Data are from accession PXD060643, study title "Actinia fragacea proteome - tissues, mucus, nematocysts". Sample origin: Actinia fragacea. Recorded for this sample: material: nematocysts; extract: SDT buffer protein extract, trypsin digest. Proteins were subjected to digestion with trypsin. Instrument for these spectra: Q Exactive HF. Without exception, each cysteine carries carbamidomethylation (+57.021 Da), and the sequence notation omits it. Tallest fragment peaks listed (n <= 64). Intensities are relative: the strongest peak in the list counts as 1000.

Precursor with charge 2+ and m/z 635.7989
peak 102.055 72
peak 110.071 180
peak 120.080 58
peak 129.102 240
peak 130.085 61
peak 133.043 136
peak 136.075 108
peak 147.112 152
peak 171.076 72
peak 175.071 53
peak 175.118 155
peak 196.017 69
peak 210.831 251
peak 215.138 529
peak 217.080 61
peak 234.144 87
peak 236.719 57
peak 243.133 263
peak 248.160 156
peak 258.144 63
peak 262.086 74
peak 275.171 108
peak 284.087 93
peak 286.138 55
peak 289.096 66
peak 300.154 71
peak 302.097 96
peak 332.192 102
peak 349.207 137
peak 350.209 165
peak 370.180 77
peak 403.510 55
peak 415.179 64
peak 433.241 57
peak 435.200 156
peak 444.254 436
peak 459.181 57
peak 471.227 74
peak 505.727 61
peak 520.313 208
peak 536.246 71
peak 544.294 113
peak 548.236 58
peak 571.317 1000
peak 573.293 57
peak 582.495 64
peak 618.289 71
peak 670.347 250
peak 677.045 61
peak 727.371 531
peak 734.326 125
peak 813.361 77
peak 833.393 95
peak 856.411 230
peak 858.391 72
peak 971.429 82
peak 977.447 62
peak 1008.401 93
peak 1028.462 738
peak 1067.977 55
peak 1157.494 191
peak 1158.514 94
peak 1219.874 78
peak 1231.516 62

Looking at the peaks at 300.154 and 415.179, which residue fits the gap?
The observed gap, 115.025, agrees with the residue mass of aspartate (D), 115.027.

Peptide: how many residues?
The peptide has 12 residues.

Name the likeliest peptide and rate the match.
{"IEGDEGPEPATR": 0.99}

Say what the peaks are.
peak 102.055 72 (imm. E)
peak 110.071 180 (unassigned)
peak 120.080 58 (unassigned)
peak 129.102 240 (unassigned)
peak 130.085 61 (unassigned)
peak 133.043 136 (unassigned)
peak 136.075 108 (unassigned)
peak 147.112 152 (unassigned)
peak 171.076 72 (unassigned)
peak 175.071 53 (unassigned)
peak 175.118 155 (y(1))
peak 196.017 69 (unassigned)
peak 210.831 251 (unassigned)
peak 215.138 529 (a(2))
peak 217.080 61 (unassigned)
peak 234.144 87 (unassigned)
peak 236.719 57 (unassigned)
peak 243.133 263 (b(2))
peak 248.160 156 (unassigned)
peak 258.144 63 (unassigned)
peak 262.086 74 (unassigned)
peak 275.171 108 (unassigned)
peak 284.087 93 (EGD-H2O internal)
peak 286.138 55 (unassigned)
peak 289.096 66 (unassigned)
peak 300.154 71 (b(3))
peak 302.097 96 (EGD internal)
peak 332.192 102 (unassigned)
peak 349.207 137 (unassigned)
peak 350.209 165 (unassigned)
peak 370.180 77 (unassigned)
peak 403.510 55 (unassigned)
peak 415.179 64 (b(4))
peak 433.241 57 (unassigned)
peak 435.200 156 (unassigned)
peak 444.254 436 (y(4))
peak 459.181 57 (unassigned)
peak 471.227 74 (unassigned)
peak 505.727 61 (y(10)-H2O++)
peak 520.313 208 (unassigned)
peak 536.246 71 (unassigned)
peak 544.294 113 (unassigned)
peak 548.236 58 (unassigned)
peak 571.317 1000 (unassigned)
peak 573.293 57 (y(5))
peak 582.495 64 (unassigned)
peak 618.289 71 (unassigned)
peak 670.347 250 (y(6))
peak 677.045 61 (unassigned)
peak 727.371 531 (y(7))
peak 734.326 125 (unassigned)
peak 813.361 77 (unassigned)
peak 833.393 95 (unassigned)
peak 856.411 230 (y(8))
peak 858.391 72 (unassigned)
peak 971.429 82 (y(9))
peak 977.447 62 (unassigned)
peak 1008.401 93 (unassigned)
peak 1028.462 738 (y(10))
peak 1067.977 55 (unassigned)
peak 1157.494 191 (y(11))
peak 1158.514 94 (unassigned)
peak 1219.874 78 (unassigned)
peak 1231.516 62 (unassigned)

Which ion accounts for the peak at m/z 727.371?
The ion observed at m/z 727.371 is y(7). It represents the last 7 residues (GPEPATR), charge 1+.

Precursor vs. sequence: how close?
Using the theoretical m/z of 635.7991, one obtains an error of -0.4 ppm.

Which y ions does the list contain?
y1, y4, y5, y6, y7, y8, y9, y10 and y11.

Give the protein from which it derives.
DNA-directed RNA polymerases I, II, and III subunit RPABC3 (LOC116293938, A0A6P8HQC0, Actinia tenebrosa), residues 99 to 110.